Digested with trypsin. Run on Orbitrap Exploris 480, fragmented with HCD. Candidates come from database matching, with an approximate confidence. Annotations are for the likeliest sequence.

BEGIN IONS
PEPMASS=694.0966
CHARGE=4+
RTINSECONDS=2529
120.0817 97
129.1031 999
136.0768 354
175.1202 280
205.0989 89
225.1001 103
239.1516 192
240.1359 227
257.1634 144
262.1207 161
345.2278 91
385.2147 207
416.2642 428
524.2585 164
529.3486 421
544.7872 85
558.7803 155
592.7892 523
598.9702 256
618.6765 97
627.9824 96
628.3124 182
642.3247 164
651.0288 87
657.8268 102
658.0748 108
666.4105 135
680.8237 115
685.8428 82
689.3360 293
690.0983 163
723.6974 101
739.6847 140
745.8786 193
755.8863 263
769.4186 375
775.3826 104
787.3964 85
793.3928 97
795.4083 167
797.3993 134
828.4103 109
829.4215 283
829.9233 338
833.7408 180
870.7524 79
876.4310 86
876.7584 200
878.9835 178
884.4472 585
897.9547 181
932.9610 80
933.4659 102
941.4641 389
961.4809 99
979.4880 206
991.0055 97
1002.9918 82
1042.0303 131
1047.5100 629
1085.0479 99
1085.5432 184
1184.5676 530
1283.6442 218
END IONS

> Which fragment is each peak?
175.1202 → y1 +R
345.2278 → y3 +AV
416.2642 → y4 +A
529.3486 → y5 +L
666.4105 → y6 +H
769.4186 → y7 +C
884.4472 → y8 +D
1047.5100 → y9 +Y
524.2585 → y9^2+
1184.5676 → y10 +H
592.7892 → y10^2+
1283.6442 → y11 +V
642.3247 → y11^2+
755.8863 → y13^2+ +NI
829.4215 → y14^2+ +F
897.9547 → y15^2+ +H
598.9702 → y15^3+
941.4641 → y16^2+ +S
627.9824 → y16^3+
991.0055 → y17^2+ +V
1085.0479 → y19^2+ +ST
723.6974 → y19^3+
257.1634 → b2 +KQ
793.3928 → b7
979.4880 → b9 +VS
558.7803 → b10^2+ +H
689.3360 → b12^2+ +FN
745.8786 → b13^2+ +I
795.4083 → b14^2+ +V
1002.9918 → b17^2+ +HYD
932.9610 → y16-NH3^2+
239.1516 → b2-H2O
240.1359 → b2-NH3
775.3826 → b7-H2O
961.4809 → b9-H2O
680.8237 → b12-NH3^2+
225.1001 → int SH
262.1207 → int FN
120.0817 → imm(F)
136.0768 → imm(Y)
628.3124 → y16^3+ isotope
829.9233 → y14^2+ isotope
933.4659 → y16-NH3^2+ isotope
1085.5432 → y19^2+ isotope

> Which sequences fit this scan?
KQQGYSTVSHFNIVHYDCHLAAVR (prob. 0.99)